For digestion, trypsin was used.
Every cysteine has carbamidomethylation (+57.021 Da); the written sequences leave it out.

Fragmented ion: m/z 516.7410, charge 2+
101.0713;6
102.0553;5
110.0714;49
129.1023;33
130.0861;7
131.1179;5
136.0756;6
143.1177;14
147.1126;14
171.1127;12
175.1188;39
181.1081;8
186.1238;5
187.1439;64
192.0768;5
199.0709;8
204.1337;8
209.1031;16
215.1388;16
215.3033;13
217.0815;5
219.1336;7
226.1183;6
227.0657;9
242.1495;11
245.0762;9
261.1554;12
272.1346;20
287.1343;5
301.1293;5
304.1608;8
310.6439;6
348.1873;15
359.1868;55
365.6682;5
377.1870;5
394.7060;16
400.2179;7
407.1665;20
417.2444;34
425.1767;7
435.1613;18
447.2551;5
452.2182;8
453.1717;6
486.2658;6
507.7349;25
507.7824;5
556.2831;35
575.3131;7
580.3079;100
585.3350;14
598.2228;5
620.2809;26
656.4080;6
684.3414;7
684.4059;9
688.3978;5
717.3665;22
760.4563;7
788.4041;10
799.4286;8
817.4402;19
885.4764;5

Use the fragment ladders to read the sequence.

The precursor at m/z 516.7410 with charge 2+ has a neutral mass of 1031.467 Da.

The y ladder begins at 19.018 (water plus a proton) and is read from the C-terminus:
y1 175.1188: +156.1010 = R
y2 304.1608: +129.0420 = E
y3 417.2444: +113.0836 = L/I
y4 580.3079: +163.0635 = Y
y5 717.3665: +137.0586 = H
y6 788.4041: +71.0376 = A
End of the y ladder to MH+: 244.07 = a gap (could be D + E, or M(+15.99) + P, in either order)

b series read N-terminus first; origin at a proton (1.007):
b2 245.0762: +244.0689 = a gap (could be D + E, or M(+15.99) + P, in either order)
b4 453.1717: +208.0955 = a gap (could be A + H, in either order)

The steps fix [244.0689 Da]AHYLER, where a mass stands for residues that they leave open. I and L are not distinguished.

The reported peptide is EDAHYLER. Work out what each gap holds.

244.0689 Da is ED, whose residues add up to 244.070.
Calculated mass 1031.467 Da; observed 1031.467 Da.

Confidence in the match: 0.99
Fragment annotation:
a1: 102.0553
imm(H): 110.0714
imm(Y): 136.0756
y1: 175.1188
int AH-CO: 181.1081
int AH: 209.1031
a2: 217.0815
b2-H2O: 227.0657
b2: 245.0762
y2-NH3: 287.1343
int HY: 301.1293
y2: 304.1608
y5(2+): 359.1868
y6(2+): 394.7060
y3-NH3: 400.2179
y3: 417.2444
a4: 425.1767
b4-H2O: 435.1613
y7(2+): 452.2182
b4: 453.1717
prec-H2O(2+): 507.7349
y4: 580.3079
b5-H2O: 598.2228
y5: 717.3665
y6: 788.4041